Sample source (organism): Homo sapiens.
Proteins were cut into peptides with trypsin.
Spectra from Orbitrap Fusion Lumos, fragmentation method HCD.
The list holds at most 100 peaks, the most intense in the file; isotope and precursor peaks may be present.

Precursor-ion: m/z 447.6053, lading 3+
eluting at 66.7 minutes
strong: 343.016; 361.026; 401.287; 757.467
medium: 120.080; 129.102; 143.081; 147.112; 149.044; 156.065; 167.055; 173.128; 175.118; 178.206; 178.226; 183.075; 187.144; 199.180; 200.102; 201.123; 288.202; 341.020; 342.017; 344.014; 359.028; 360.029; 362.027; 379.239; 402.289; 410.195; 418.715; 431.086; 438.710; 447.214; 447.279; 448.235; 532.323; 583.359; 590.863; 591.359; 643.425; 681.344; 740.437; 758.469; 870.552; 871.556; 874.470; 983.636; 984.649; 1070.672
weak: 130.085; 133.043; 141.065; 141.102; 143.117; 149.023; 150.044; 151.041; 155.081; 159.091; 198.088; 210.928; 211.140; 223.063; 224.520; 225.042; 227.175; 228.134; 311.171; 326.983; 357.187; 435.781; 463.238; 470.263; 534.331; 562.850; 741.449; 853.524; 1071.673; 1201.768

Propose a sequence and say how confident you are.
#1 AAQSLLNK[GG]LIR [firm]

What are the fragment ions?
143.08 (b2), 175.12 (y1), 288.20 (y2), 379.24 (y5^2+), 401.29 (y3), 402.29 (y3 M+1), 435.78 (y6^2+), 583.36 (LLNK[GG] internal), 590.86 (y9-H2O^2+), 591.36 (y9-H2O^2+ M+1), 643.43 (y4), 740.44 (y5-NH3), 757.47 (y5), 758.47 (y5 M+1), 853.52 (y6-NH3), 870.55 (y6), 871.56 (y6 M+1), 983.64 (y7), 1070.67 (y8), 1071.67 (y8 M+1)

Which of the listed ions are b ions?
b2.